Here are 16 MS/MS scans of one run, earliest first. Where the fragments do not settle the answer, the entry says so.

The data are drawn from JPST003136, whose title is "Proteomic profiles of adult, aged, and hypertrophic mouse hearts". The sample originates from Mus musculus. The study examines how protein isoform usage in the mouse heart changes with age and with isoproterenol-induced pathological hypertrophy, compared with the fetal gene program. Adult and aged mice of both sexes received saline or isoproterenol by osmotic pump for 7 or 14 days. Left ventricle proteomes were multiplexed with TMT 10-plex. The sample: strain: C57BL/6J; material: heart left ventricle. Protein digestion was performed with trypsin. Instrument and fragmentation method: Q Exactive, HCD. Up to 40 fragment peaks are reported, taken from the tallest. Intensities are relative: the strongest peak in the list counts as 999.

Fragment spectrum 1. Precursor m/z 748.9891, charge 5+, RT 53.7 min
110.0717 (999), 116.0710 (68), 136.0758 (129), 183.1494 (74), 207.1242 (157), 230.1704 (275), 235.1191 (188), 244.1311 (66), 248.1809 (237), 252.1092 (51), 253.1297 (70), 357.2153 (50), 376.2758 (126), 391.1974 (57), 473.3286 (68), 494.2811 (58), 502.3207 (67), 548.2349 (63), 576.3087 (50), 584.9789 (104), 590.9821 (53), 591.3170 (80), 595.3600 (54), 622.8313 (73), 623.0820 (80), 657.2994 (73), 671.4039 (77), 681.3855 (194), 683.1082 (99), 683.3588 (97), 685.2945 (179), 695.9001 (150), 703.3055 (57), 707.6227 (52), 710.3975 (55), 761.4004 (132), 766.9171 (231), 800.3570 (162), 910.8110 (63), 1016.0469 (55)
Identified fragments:
ion	m/z
y1 +P	116.0710
y2 +H	253.1297
y6	703.3055
y7 +P	800.3570
b5++	502.3207
b6++ +W	595.3600
b8++ +GD	681.3855
b10++ +GN	766.9171
b12+++ +HT	590.9821
b14++ +LF	1016.0469
b16+++ +HN	761.4004
y2-H2O	235.1191
y6-H2O	685.2945
int NH	252.1092
int PTGYE	548.2349
imm. H	110.0717
imm. Y	136.0758
tag ion	230.1704
b12+++ 13C	591.3170
ID: [TMT6plex]-TK[TMT6plex]PFAWGDGNHTLFHNPHVNPLPTGYEHP isolated at M+2
How sure: 0.85
Also possible: none of these [0.15]
Monoisotopic mass: 3737.8897 Da
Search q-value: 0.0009

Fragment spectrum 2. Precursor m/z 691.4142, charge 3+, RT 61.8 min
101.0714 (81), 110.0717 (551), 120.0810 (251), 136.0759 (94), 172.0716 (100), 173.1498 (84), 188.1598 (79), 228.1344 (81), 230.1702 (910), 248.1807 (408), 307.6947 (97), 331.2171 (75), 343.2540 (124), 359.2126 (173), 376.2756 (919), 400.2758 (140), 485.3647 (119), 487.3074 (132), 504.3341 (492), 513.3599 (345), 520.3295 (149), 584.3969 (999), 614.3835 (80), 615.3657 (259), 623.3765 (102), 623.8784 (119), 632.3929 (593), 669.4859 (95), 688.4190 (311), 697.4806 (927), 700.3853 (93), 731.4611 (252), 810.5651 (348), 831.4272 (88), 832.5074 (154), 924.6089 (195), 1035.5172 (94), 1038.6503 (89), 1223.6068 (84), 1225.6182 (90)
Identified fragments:
ion	m/z
y1 +K[TMT6plex]	376.2756
y2 +Q	504.3341
y3 +Q	632.3929
y4 +V	731.4611
y5 +T	832.5074
b1 +[TMT6plex]-L	343.2540
b2 +G	400.2758
b3 +I	513.3599
b4 +A	584.3969
b5 +I	697.4806
b6 +L	810.5651
b7 +N	924.6089
b9 +GG	1038.6503
y2-NH3	487.3074
y3-H2O	614.3835
y3-NH3	615.3657
a3	485.3647
a5	669.4859
int NG	172.0716
int LN	228.1344
imm. Q	101.0714
tag ion	230.1702
ID: [TMT6plex]-LGIAILNGGNSTVQQK[TMT6plex] isolated at M+1
How sure: 0.95
Monoisotopic mass: 2070.2203 Da
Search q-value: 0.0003

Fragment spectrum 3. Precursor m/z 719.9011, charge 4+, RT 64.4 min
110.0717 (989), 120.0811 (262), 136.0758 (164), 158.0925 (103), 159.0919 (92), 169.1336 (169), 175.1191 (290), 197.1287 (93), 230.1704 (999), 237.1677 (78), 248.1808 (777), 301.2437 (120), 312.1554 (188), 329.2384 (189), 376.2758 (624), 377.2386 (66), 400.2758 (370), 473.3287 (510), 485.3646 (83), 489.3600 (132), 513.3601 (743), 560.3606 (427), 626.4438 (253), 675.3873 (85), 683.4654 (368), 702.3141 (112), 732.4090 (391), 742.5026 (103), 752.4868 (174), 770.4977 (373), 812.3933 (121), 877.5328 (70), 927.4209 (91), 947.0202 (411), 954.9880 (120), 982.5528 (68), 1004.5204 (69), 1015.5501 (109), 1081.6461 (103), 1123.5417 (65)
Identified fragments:
ion	m/z
y1 +K[TMT6plex]	376.2758
y2 +P	473.3287
y2++	237.1677
y3 +S	560.3606
y4 +D	675.3873
y5 +G	732.4090
y7 +HL	982.5528
y14++	954.9880
y15++ +V	1004.5204
b1 +[TMT6plex]-V	329.2384
b2 +A	400.2758
b3 +L	513.3601
b4 +I	626.4438
b5 +G	683.4654
b6 +S	770.4977
b9 +PVD	1081.6461
b15++	947.0202
b16++ +H	1015.5501
b6-H2O	752.4868
a1	301.2437
a3	485.3646
a6	742.5026
int PV-CO	169.1336
int PV	197.1287
int PVD	312.1554
imm. H	110.0717
imm. Y	136.0758
tag ion	230.1704
ID: [TMT6plex]-VALIGSPVDLTYRYDHLGDSPK[TMT6plex] isolated at M+2
How sure: 0.99
Monoisotopic mass: 2873.5693 Da
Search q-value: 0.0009

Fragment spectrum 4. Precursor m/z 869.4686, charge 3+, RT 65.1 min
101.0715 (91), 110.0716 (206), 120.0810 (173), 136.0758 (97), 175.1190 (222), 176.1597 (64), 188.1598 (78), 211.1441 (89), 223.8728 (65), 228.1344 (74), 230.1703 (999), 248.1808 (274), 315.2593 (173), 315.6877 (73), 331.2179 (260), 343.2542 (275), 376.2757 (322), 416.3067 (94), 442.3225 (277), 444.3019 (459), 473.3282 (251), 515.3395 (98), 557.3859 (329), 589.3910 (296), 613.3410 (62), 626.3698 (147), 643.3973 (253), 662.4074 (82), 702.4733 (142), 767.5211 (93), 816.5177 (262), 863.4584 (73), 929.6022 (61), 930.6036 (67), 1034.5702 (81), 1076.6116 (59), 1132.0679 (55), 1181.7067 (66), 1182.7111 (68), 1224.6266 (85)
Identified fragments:
ion	m/z
y1 +R	175.1190
y5++	315.6877
b1 +[TMT6plex]-L	343.2542
b2 +V	442.3225
b3 +F	589.3910
b4 +L	702.4733
b5 +N	816.5177
b6 +L	929.6022
y5-NH3	613.3410
a1	315.2593
imm. Q	101.0715
imm. F	120.0810
tag ion	230.1703
b6 13C	930.6036
ID: [TMT6plex]-LVFLNLQGNSLC[Carbamidomethyl]QEEGIRER isolated at M+2
How sure: 0.85
Also possible: none of these [0.15]
Monoisotopic mass: 2603.3693 Da
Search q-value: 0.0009

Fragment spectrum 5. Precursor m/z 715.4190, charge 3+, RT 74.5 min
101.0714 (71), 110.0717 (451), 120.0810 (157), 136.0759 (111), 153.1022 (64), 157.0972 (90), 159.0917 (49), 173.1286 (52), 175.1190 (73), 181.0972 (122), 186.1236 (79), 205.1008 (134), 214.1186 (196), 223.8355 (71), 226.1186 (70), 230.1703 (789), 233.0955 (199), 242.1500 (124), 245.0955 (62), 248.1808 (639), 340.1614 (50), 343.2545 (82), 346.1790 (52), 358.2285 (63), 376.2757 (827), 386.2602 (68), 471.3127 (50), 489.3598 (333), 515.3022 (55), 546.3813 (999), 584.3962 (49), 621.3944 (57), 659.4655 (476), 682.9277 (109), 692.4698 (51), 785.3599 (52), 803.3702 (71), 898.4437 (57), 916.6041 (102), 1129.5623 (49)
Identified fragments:
ion	m/z
y1 +K[TMT6plex]	376.2757
y2 +L	489.3598
y3 +G	546.3813
y4 +I	659.4655
y7 +GSI	916.6041
b2 +TM	233.0955
b3 +I	346.1790
b8	803.3702
b11 +IVN	1129.5623
b8-H2O	785.3599
b9-H2O	898.4437
a2	205.1008
int VG	157.0972
int VN-CO	186.1236
int VN	214.1186
int IQ	242.1500
imm. Q	101.0714
tag ion	230.1703
ID: TMIQQGGSIVNVGSIIGLK[TMT6plex]
How sure: 0.99
Monoisotopic mass: 2143.2238 Da
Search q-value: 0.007

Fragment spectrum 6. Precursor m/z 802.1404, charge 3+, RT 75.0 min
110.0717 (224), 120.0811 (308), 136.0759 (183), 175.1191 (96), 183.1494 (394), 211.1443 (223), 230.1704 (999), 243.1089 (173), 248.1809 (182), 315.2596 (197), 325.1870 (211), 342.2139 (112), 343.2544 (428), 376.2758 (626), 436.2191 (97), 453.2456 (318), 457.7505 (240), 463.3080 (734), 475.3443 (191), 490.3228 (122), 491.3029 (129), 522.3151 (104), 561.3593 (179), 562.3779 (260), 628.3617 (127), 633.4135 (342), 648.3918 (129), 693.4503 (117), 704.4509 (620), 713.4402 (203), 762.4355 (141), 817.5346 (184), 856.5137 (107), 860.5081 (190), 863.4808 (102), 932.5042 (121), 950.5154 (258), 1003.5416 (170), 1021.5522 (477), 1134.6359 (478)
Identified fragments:
ion	m/z
y1 +R	175.1191
y4 +PHI	522.3151
b5	713.4402
b6 +F	860.5081
imm. H	110.0717
imm. F	120.0811
tag ion	230.1704
ID: [TMT6plex]-AGIEIFVVVVGPQVNEPHIR isolated at M+2
How sure: 0.40
Also possible: none of these [0.60]

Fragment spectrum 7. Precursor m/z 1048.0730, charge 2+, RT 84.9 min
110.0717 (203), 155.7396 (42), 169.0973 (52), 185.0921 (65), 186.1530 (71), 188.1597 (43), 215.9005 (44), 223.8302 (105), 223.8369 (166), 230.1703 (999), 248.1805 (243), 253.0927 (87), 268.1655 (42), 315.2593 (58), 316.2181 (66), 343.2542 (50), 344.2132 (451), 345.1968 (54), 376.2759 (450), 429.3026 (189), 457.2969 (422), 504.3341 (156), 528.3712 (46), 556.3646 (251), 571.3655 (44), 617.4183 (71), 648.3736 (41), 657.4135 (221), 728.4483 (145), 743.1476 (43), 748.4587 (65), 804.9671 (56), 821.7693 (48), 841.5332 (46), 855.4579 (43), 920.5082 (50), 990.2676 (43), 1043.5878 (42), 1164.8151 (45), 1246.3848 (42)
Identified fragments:
ion	m/z
y1 +K[TMT6plex]	376.2759
y2 +Q	504.3341
y3 +L	617.4183
y4 +M	748.4587
y6 +GD	920.5082
b1 +[TMT6plex]-N	344.2132
b2 +L	457.2969
b3 +V	556.3646
b4 +T	657.4135
b5 +A	728.4483
b6 +L	841.5332
b8 +SD	1043.5878
a1	316.2181
a2	429.3026
a3	528.3712
tag ion	230.1703
ID: [TMT6plex]-NLVTALSDMGDMLQK[TMT6plex] isolated at M+1
How sure: 0.99
Monoisotopic mass: 2093.1266 Da
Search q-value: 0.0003

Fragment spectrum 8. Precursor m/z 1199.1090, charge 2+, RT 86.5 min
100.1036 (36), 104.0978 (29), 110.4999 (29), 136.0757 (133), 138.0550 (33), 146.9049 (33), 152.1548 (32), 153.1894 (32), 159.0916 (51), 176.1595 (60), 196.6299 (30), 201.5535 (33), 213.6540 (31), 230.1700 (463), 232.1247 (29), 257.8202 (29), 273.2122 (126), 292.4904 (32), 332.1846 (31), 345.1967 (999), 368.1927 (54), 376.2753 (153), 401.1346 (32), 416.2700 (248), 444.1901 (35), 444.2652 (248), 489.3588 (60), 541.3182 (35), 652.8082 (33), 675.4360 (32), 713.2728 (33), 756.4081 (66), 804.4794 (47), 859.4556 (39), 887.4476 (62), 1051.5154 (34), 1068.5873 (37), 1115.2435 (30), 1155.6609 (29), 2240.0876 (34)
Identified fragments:
ion	m/z
y1 +K[TMT6plex]	376.2753
y2 +L	489.3588
y3 +W	675.4360
y4 +E	804.4794
y6 +TY	1068.5873
b1 +[TMT6plex]-D	345.1967
b2 +V	444.2652
b3 +P	541.3182
b6 +ASG	756.4081
b7 +M	887.4476
a2	416.2700
a7	859.4556
int PASGM	444.1901
imm. Y	136.0757
imm. W	159.0916
tag ion	230.1700
ID: [TMT6plex]-DVPASGMYFMTYEWLK[TMT6plex] isolated at M+1
How sure: 0.99
Monoisotopic mass: 2395.1998 Da
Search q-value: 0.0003

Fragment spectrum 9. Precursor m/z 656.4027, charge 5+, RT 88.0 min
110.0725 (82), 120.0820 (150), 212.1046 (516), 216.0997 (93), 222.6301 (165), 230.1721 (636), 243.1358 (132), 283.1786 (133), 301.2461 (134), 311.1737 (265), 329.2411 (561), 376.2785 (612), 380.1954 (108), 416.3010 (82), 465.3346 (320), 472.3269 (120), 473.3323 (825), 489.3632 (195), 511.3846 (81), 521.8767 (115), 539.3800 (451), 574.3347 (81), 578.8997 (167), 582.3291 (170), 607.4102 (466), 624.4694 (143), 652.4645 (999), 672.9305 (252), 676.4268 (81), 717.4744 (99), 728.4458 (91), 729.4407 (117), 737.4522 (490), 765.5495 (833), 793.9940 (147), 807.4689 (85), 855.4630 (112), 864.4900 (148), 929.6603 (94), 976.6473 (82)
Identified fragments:
ion	m/z
y1 +K[TMT6plex]	376.2785
y2 +P	473.3323
y4 +VK[TMT6plex]	929.6603
y4++	465.3346
y5++ +I	521.8767
y6++ +N	578.8997
y7++ +G	607.4102
y8++ +M	672.9305
y9++ +E	737.4522
y10++ +I	793.9940
b1 +[TMT6plex]-V	329.2411
b3 +PL	539.3800
b4 +L	652.4645
b5 +L	765.5495
b7 +PN	976.6473
y9-H2O++	728.4458
a1	301.2461
a3	511.3846
a4	624.4694
int PN	212.1046
int SQ	216.0997
int LE	243.1358
int PNV	311.1737
int PNVSAL	582.3291
tag ion	230.1721
ID: [TMT6plex]-VPLLLPNVSALESQIEMGNIVK[TMT6plex]PK[TMT6plex] isolated at M+1
How sure: 0.95
Monoisotopic mass: 3275.9499 Da
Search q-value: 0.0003

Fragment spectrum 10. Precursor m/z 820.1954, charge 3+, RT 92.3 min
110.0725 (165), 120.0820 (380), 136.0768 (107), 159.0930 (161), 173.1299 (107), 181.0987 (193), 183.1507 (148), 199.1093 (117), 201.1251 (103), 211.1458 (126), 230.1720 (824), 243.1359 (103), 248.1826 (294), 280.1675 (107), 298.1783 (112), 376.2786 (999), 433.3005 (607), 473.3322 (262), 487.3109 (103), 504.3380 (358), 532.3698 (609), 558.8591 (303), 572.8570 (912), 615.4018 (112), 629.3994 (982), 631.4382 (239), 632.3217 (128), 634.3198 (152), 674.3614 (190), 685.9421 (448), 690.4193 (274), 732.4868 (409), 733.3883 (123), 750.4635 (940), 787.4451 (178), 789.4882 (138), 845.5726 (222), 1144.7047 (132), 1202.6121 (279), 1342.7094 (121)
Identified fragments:
ion	m/z
y1 +K[TMT6plex]	376.2786
y2 +G	433.3005
y3 +V	532.3698
y4 +V	631.4382
y5 +T	732.4868
y6 +L	845.5726
b6	1144.7047
b6++	572.8570
b7++ +L	629.3994
b8++ +L	685.9421
b9++ +E	750.4635
int TV-CO	173.1299
int TV	201.1251
int EL	243.1359
tag ion	230.1720
ID: [TMT6plex]-K[TMT6plex]LVESELLEILTVVGK[TMT6plex] isolated at M+1
How sure: 0.99
Monoisotopic mass: 2456.5438 Da
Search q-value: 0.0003

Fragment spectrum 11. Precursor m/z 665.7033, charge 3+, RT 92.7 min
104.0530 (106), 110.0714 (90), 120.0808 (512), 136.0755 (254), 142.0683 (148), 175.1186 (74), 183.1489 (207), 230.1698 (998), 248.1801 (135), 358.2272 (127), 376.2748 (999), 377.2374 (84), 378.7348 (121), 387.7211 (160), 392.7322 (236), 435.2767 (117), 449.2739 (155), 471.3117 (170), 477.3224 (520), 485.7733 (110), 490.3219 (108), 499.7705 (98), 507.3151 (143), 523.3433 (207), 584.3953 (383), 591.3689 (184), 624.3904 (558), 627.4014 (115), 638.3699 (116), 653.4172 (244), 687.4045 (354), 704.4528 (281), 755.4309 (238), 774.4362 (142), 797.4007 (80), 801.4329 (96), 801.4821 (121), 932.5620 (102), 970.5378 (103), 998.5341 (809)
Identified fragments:
ion	m/z
y1 +K[TMT6plex]	376.2748
y2 +F	523.3433
y3 +D	638.3699
y4 +Y	801.4329
b1 +[TMT6plex]-F	377.2374
b2 +I	490.3219
b3 +T	591.3689
b4 +L	704.4528
b6 +ID	932.5620
imm. F	120.0808
imm. Y	136.0755
tag ion	230.1698
ID: [TMT6plex]-FITLIDN[Deamidated]FYDFK[TMT6plex]
How sure: 0.65
Also possible: [TMT6plex]-FITLIDNFYDFK[TMT6plex] isolated at M+1 [0.25]
The 1 Da shift has two readings: isotope or deamidation.

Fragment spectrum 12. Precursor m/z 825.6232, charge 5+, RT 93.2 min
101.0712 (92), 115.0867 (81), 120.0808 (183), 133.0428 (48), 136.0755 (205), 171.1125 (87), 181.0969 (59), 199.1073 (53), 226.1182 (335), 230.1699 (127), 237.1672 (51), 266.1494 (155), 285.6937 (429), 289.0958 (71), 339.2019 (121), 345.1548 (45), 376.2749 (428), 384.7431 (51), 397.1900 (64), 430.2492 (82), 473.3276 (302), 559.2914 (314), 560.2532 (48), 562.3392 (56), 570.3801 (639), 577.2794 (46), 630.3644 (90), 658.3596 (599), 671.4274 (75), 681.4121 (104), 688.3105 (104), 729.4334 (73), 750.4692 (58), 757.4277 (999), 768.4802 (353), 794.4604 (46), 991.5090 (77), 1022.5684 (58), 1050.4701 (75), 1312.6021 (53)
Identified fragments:
ion	m/z
y1 +K[TMT6plex]	376.2749
y2 +P	473.3276
y2++	237.1672
y3 +P	570.3801
y3++	285.6937
y4 +T	671.4274
y5 +P	768.4802
y5++	384.7431
b2 +[TMT6plex]-AE	430.2492
b3 +E	559.2914
b4 +V	658.3596
b5 +V	757.4277
b8 +PPA	1022.5684
y5-H2O	750.4692
a4	630.3644
a5	729.4334
int GL	171.1125
int PT-H2O	181.0969
int PT	199.1073
int PQ	226.1182
int PPA	266.1494
int C[Carbamidomethyl]Q	289.0958
int PQL	339.2019
int PPAM	397.1900
int PPAMY	560.2532
int PPAMYQ	688.3105
imm. Q	101.0712
imm. F	120.0808
imm. C(cam)	133.0428
imm. Y	136.0755
tag ion	230.1699
ID: [TMT6plex]-AEEVVPPAMYQFSQYVC[Carbamidomethyl]QQTGLEMPQLPTPPK[TMT6plex] isolated at M+2
How sure: 0.80
Also possible: none of these [0.20]

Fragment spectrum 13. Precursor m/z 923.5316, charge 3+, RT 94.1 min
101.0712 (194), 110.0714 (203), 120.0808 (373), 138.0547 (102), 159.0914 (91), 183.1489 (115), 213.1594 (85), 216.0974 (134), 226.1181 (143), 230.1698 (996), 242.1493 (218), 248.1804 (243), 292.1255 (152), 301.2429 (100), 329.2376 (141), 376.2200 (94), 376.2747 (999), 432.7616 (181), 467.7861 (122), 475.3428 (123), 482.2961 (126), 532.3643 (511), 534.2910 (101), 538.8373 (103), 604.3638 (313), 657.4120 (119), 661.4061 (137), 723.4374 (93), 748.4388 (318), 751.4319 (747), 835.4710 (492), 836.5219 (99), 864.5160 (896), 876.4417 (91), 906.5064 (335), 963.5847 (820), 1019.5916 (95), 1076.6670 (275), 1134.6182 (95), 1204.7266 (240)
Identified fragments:
ion	m/z
y1 +K[TMT6plex]	376.2747
y2 +V	475.3428
y3 +G	532.3643
y4 +E	661.4061
y5 +S	748.4388
y6 +S	835.4710
y7 +A	906.5064
y8 +L	1019.5916
y9 +D	1134.6182
b1 +[TMT6plex]-V	329.2376
b3 +FQ	604.3638
b4 +F	751.4319
b5 +L	864.5160
b6 +V	963.5847
b7 +L	1076.6670
b8 +Q	1204.7266
a1	301.2429
a4	723.4374
a5	836.5219
int LV	213.1594
int NT	216.0974
int LQ	242.1493
imm. Q	101.0712
imm. F	120.0808
tag ion	230.1698
ID: [TMT6plex]-VFQFLVLQLNTTDLASSEGVK[TMT6plex] isolated at M+1
How sure: 0.95
Monoisotopic mass: 2766.5573 Da
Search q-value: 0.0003

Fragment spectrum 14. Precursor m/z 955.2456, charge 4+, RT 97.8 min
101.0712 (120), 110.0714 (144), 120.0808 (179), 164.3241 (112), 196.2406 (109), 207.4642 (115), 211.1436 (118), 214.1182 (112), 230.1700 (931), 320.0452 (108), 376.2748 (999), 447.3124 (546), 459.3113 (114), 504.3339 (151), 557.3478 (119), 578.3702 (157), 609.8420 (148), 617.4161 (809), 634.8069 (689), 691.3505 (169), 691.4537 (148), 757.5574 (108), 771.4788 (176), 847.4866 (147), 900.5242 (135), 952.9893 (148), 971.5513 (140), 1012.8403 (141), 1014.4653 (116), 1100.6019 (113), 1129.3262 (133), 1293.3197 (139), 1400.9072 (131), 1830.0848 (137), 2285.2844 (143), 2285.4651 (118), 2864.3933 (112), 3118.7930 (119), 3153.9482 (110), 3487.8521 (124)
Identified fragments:
ion	m/z
y1 +K[TMT6plex]	376.2748
b3 +[TMT6plex]-DIV	557.3478
b5 +LT	771.4788
b6 +E	900.5242
b7 +A	971.5513
b8 +E	1100.6019
y2-CH4SO	459.3113
y5-CH4SO	847.4866
imm. F	120.0808
tag ion	230.1700
ID: [TMT6plex]-DIVLTEAESVGSSAIFEC[Carbamidomethyl]LVSPSTAITTWM[Oxidation]K[TMT6plex] isolated at M+1
How sure: 0.60
Also possible: none of these [0.40]

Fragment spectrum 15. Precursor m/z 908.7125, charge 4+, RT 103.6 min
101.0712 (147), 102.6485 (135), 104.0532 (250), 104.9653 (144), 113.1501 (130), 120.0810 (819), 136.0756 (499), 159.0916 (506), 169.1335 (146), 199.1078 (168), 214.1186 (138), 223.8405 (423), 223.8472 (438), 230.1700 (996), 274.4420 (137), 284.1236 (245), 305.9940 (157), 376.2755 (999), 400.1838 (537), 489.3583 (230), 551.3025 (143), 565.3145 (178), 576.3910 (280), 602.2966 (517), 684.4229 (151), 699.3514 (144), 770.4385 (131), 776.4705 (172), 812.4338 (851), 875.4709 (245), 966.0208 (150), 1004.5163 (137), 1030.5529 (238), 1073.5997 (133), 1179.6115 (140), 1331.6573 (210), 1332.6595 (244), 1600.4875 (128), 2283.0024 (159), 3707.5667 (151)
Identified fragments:
ion	m/z
y7	875.4709
y8 +E	1004.5163
y11 +PTE	1331.6573
b4	602.2966
b5 +P	699.3514
b6 +L	812.4338
int PEG	284.1236
imm. Q	101.0712
imm. M	104.0532
imm. F	120.0810
imm. W	159.0916
tag ion	230.1700
y11 13C	1332.6595
ID: [TMT6plex]-GGEEPLPEGLFWLLVTGQM[Oxidation]PTEEQVSWLSR isolated at M+1
How sure: 0.45
Also possible: [TMT6plex]-GGEEPLPEGLFWLLVTGQ[Deamidated]M[Oxidation]PTEEQVSWLSR [0.10]; none of these [0.45]
The 1 Da shift has two readings: isotope or deamidation.

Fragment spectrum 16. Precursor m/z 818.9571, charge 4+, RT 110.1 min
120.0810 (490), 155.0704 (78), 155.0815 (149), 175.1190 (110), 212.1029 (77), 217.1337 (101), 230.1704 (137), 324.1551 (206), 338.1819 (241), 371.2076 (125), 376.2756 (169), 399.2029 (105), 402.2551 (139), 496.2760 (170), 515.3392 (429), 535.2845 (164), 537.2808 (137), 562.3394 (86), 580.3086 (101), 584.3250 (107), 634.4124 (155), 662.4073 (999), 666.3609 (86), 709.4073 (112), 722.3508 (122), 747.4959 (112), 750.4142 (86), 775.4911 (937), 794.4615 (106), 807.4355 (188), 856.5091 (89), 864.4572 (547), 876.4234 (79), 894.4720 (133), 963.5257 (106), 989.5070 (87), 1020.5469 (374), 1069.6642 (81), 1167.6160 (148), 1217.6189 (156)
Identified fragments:
ion	m/z
y1 +R	175.1190
y2 +Y	338.1819
y4 +LE	580.3086
y6 +GL	750.4142
y7 +G	807.4355
y8 +G	864.4572
y9 +V	963.5257
y10 +G	1020.5469
y11 +F	1167.6160
b2 +[TMT6plex]-AT	402.2551
b3 +L	515.3392
b4 +F	662.4073
b5 +L	775.4911
a4	634.4124
a5	747.4959
int PG	155.0815
int PPE	324.1551
int PGPF	399.2029
int PGIID	496.2760
imm. F	120.0810
tag ion	230.1704
ID: [TMT6plex]-ATLFLPPEPGPFPGIIDLFGVGGGLLEYR isolated at M+1
How sure: 0.90
Monoisotopic mass: 3270.7896 Da
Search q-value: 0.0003